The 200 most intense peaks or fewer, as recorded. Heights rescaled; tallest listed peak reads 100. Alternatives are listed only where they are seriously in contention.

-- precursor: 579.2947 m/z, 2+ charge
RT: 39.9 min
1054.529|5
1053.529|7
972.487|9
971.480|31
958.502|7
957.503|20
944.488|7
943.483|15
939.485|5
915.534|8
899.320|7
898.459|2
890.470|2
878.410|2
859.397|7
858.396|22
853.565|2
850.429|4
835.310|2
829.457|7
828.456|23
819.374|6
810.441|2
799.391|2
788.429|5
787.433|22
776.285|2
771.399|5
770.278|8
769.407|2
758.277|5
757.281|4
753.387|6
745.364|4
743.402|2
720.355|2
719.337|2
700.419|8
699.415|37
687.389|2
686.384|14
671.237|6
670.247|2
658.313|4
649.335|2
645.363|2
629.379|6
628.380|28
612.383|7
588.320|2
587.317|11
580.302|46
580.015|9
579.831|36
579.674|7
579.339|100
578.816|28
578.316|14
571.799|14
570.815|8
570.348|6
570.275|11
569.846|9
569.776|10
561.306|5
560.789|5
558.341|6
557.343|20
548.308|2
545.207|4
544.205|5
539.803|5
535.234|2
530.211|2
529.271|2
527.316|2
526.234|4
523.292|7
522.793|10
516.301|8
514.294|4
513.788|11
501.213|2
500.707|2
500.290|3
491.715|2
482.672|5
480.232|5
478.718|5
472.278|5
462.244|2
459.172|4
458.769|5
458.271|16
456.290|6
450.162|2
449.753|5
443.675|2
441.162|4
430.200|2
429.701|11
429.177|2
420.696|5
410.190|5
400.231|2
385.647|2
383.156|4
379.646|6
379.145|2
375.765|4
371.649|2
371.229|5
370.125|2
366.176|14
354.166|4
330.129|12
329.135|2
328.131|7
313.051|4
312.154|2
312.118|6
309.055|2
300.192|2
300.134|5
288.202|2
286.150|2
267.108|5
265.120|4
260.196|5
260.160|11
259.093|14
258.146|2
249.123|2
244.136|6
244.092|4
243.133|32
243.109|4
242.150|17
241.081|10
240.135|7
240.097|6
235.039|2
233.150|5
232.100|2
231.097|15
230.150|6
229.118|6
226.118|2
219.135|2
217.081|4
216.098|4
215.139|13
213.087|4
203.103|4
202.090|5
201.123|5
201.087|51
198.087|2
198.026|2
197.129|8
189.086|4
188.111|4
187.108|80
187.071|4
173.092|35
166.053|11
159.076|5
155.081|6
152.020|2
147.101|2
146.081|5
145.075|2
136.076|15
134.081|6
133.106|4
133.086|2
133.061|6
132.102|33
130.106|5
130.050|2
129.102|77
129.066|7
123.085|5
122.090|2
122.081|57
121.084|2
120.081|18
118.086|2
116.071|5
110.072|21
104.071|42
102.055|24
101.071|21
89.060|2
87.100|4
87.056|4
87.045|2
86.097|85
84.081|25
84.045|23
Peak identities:
ion	m/z
y2 +PA	187.11
y3 +I	300.19
y4 +R	456.29
y5 +T	557.34
y6 +A	628.38
y7 +A	699.42
y8 +E	828.46
y9 +E	957.50
b2 +AE	201.09
b3 +E	330.13
b4 +E	459.17
b5 +A	530.21
b8 +ATR	858.40
b8++	429.70
b9 +I	971.48
y8-H2O	810.44
y9-H2O	939.49
b3-H2O	312.12
b4-H2O	441.16
b8-H2O++	420.70
a2	173.09
a9	943.48
int. AATR	400.23
E-H2O immonium	84.05
L/I immonium	86.10
E immonium	102.06
L/I immonium isotope	87.10
y2 isotope	188.11
b2 isotope	202.09
b8++ isotope	430.20
y6 isotope	629.38
y7 isotope	700.42
y8 isotope	829.46
b8 isotope	859.40
a9 isotope	944.49
y9 isotope	958.50
b9 isotope	972.49
Top candidate: AEEEAATRIPA
Estimated confidence: confident, 99%
Modified residues: none
Chemical formula: C48H80N14O19
Calculated mass: 1156.5724 Da
Error: +2.1 ppm
Intensity explained: 32%
Bond coverage: 8 of 10
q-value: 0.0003

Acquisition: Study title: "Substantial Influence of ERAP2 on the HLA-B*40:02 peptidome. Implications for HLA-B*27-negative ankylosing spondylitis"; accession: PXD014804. The sample derives from Homo sapiens. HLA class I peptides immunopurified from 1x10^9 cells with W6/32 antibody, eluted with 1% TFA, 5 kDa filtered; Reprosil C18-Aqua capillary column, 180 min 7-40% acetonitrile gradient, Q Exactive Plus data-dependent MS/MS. Sample conditions: strain: HMy2.C1R transfected with HLA-B*40:02; material: B lymphoblastoid cells; extract: HLA class I-bound peptides (W6/32 immunoaffinity, acid elution). Proteolytic digestion was not part of the sample preparation. Fragmentation technique: HCD.